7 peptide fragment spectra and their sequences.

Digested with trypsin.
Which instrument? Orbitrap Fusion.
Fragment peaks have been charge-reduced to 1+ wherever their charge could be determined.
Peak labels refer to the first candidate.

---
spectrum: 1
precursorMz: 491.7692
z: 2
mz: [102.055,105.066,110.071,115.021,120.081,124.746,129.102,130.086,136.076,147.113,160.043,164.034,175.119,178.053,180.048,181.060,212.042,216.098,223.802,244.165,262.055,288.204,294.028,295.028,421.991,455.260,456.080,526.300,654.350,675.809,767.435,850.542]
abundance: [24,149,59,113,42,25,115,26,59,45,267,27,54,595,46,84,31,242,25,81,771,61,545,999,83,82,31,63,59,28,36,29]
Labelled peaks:
- y1, 147.11
- y2, 244.17
- y4, 455.26
- y5, 526.30
- y6, 654.35
- y7, 767.44
- b2, 216.10
- y1-H2O, 129.10
- y1-NH3, 130.09
Proposed sequence: SQIQAPNPK
Match confidence: 0.90

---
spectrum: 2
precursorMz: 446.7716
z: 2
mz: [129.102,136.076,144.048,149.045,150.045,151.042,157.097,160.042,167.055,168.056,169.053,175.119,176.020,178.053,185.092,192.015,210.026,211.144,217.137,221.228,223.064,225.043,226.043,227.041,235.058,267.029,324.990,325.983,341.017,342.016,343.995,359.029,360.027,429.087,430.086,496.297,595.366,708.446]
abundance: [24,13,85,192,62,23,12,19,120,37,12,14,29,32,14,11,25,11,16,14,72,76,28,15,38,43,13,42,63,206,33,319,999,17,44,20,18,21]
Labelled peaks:
- y1, 175.12
- y4, 496.30
- y5, 595.37
- y6, 708.45
- b2, 185.09
- a2, 157.10
Proposed sequence: SPLVIAHR
Match confidence: 0.90

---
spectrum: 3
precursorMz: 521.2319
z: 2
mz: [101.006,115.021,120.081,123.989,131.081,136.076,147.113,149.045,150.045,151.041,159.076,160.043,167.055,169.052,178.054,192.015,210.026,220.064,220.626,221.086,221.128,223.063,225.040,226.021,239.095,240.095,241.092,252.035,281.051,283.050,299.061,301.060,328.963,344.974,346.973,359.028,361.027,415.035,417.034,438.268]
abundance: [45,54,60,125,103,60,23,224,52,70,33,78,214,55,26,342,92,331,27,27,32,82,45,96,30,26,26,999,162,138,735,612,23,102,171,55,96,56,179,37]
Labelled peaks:
- y1, 147.11
- b2, 159.08
- a2, 131.08
- immonium F, 120.08
Proposed sequence: SAEDFVDMK
Match confidence: 0.90

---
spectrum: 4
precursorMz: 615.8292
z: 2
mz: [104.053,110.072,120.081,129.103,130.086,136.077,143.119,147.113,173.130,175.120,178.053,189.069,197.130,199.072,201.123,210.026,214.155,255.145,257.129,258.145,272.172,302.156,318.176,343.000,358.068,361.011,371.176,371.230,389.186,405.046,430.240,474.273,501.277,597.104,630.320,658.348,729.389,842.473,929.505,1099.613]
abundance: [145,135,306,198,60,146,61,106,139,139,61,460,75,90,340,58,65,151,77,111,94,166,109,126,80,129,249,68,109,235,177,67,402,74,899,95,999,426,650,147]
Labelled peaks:
- y1, 175.12
- y2, 272.17
- y4, 430.24
- y5, 501.28
- y6, 630.32
- y7, 729.39
- y8, 842.47
- y9, 929.51
- y11, 1099.61
- b2, 189.07
- b3, 302.16
- b4, 389.19
- y2-NH3, 255.15
- b4-H2O, 371.18
- int. LS-CO, 173.13
- int. LS, 201.12
- int. GLS, 258.15
- int. GLSL, 371.23
- immonium M, 104.05
Proposed sequence: MGLSLVEASAPR
Match confidence: 0.99

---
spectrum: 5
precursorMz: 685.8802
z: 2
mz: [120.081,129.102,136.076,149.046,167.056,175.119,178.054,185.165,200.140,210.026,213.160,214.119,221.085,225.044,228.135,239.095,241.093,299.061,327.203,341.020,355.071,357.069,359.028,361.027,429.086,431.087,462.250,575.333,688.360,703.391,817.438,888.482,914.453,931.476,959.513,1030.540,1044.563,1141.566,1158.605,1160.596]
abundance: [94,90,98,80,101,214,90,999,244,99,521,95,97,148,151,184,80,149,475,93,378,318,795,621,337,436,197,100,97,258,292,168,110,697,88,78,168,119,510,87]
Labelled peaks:
- y1, 175.12
- y4, 462.25
- y5, 575.33
- y7, 703.39
- y8, 817.44
- y9, 931.48
- y10, 1044.56
- y11, 1158.61
- b2, 213.16
- b3, 327.20
- y9-NH3, 914.45
- a2, 185.17
- int. NL-CO, 200.14
- int. VN, 214.12
- int. NL, 228.14
Proposed sequence: IVNLNNGALGMVR
Match confidence: 0.99

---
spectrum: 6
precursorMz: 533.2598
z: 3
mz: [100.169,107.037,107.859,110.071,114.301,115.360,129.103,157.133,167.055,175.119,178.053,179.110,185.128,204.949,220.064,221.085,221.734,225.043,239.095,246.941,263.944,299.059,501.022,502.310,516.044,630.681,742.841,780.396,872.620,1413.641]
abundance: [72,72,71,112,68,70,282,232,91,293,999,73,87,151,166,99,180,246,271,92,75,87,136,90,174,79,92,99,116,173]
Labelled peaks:
- y1, 175.12
- y4, 502.31
- y6, 780.40
- y11, 1413.64
- y12^2, 742.84
- b2, 185.13
- a2, 157.13
Proposed sequence: IAM[Oxidation]NDKEYDQAKR
Match confidence: 0.90

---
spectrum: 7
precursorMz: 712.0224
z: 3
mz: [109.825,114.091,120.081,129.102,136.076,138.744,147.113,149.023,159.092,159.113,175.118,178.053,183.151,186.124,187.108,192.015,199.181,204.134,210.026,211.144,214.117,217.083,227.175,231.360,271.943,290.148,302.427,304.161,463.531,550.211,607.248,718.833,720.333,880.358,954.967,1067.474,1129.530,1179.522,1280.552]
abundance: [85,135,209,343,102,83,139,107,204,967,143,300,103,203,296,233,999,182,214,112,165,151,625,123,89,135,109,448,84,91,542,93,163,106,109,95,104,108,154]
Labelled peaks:
- y1, 175.12
- y2, 304.16
- y5, 607.25
- y6, 720.33
- y7, 880.36
- y10, 1179.52
- y11, 1280.55
- b2, 227.18
- a2, 199.18
Proposed sequence: LLLDGDKVTGLEC[Carbamidomethyl]LGMDER
Match confidence: 0.90